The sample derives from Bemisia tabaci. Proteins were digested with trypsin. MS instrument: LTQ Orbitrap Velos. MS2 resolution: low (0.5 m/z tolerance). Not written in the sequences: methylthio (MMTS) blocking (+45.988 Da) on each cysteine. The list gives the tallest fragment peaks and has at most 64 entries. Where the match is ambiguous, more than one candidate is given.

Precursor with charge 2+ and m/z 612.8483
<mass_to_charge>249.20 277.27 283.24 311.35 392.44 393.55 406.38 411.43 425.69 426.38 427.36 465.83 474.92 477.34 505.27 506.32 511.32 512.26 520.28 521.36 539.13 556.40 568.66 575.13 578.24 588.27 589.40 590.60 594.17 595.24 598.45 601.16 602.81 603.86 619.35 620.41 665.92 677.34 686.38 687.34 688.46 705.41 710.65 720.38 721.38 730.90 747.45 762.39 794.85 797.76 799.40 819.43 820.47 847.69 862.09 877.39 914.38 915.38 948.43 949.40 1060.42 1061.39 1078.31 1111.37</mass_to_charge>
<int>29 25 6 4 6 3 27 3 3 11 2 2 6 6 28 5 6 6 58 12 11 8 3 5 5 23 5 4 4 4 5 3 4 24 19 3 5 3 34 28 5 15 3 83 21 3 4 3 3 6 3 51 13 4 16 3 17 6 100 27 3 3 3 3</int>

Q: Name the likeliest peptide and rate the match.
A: LYEVTVPLYK - 99%

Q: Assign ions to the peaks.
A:
249.20,a2
277.27,b2
505.27,b4
506.32,b4 M+1
520.28,y4
521.36,y4 M+1
556.40,y9++
578.24,a5
588.27,b5-H2O
589.40,b5-H2O M+1
603.86,p-H2O++
619.35,y5
620.41,y5 M+1
677.34,a6
705.41,b6
720.38,y6
721.38,y6 M+1
819.43,y7
820.47,y7 M+1
948.43,y8
949.40,y8 M+1